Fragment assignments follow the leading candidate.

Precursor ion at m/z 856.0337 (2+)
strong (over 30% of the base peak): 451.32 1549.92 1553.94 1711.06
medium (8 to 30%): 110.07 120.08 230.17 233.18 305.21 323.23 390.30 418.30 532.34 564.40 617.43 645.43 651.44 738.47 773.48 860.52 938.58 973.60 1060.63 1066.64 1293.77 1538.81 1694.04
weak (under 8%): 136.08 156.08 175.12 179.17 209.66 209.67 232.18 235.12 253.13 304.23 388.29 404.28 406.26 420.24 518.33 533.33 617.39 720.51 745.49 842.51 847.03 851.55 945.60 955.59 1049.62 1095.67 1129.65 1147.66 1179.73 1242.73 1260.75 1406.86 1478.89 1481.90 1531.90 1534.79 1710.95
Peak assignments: [(1711.06, "parent+"), (451.32, "y1+"), (418.30, "b1+"), (738.47, "y4+"), (532.34, "b2+"), (305.21, "intact tag"), (773.48, "b4+"), (645.43, "b3+"), (938.58, "y6+"), (651.44, "y3+"), (860.52, "b5+"), (1066.64, "y7+"), (564.40, "y2+"), (973.60, "b6+"), (390.30, "a1+"), (1293.77, "y9+"), (617.43, "a3+"), (1060.63, "b7+"), (851.55, "y5+"), (1129.65, "b8-H2O+"), (955.59, "b6-H2O+"), (1242.73, "b9-H2O+"), (1147.66, "b8+"), (1179.73, "y8+"), (1049.62, "y7-NH3+"), (1260.75, "b9+"), (842.51, "b5-H2O+"), (847.03, "parent-H2O++"), (745.49, "a4+"), (945.60, "a6+")]
Candidate peptides: {"(+304.21)-LNIQSLSSLK(+304.21)": "99%"}
PTMs: a TMTpro tag on the N-terminus and a TMTpro tag on K10 | Molecular formula: C64[13C]14H137N15[15N]4O22 | Monoisotopic mass: 1710.0537 Da | Error: -0.5 ppm | Share of listed intensity explained: 60% | Bond coverage: 9 of 9 | Protein: Periaxin (PRX, A0A9F2R1V2)

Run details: Sample source (organism): Python bivittatus. Experimental condition: material: heart ventricle tissue; mixed: pooled feeding timepoints (TMT multiplex). Digest: trypsin. Tandem mass spectra were obtained on Q Exactive HF-X. The software merged each recognised isotope cluster into one peak at charge 1.